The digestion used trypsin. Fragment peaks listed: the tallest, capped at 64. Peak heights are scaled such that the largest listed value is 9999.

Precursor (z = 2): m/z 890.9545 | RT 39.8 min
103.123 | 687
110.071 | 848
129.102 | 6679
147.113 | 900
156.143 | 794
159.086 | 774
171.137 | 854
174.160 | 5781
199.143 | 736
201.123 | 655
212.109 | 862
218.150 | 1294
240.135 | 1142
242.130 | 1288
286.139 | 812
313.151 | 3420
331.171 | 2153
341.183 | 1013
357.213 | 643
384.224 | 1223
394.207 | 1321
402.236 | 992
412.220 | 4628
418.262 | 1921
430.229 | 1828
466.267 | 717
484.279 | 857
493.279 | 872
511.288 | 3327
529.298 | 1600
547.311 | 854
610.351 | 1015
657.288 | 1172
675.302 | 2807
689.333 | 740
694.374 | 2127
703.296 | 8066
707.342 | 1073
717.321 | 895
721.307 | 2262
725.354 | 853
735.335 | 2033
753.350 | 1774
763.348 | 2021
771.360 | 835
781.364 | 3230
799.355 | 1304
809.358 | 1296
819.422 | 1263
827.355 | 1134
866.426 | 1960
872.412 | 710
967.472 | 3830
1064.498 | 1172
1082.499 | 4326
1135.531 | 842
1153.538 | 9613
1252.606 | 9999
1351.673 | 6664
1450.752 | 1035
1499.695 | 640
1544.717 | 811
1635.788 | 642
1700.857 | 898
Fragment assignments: 147.113 is y1 +K, 218.150 is y2 +A, 418.262 is y4 +SI, 547.311 is y5 +E, 694.374 is y6 +F, 866.426 is y8 +GD, 967.472 is y9 +T, 1082.499 is y10 +D, 1153.538 is y11 +A, 1252.606 is y12 +V, 1351.673 is y13 +V, 1450.752 is y14 +V, 430.229 is b5, 529.298 is b6 +V, 129.102 is y1-H2O, 201.123 is y2-NH3, 1064.498 is y10-H2O, 1135.531 is y11-H2O, 313.151 is b4-H2O, 412.220 is b5-H2O, 511.288 is b6-H2O, 610.351 is b7-H2O, 402.236 is a5, 199.143 is internal-VV, 286.139 is internal-VAD, 357.213 is internal-GTVV
Sequence: ATGTVVVADTGDFESIAK
Certainty: 99%
Could also be: none found
Modified residues: none; Chemical formula: C77H125N19O29; Precursor error: +3.0 ppm; Intensity explained: 56%; Bond coverage: 12 of 17; Neutral mass: 1779.894 Da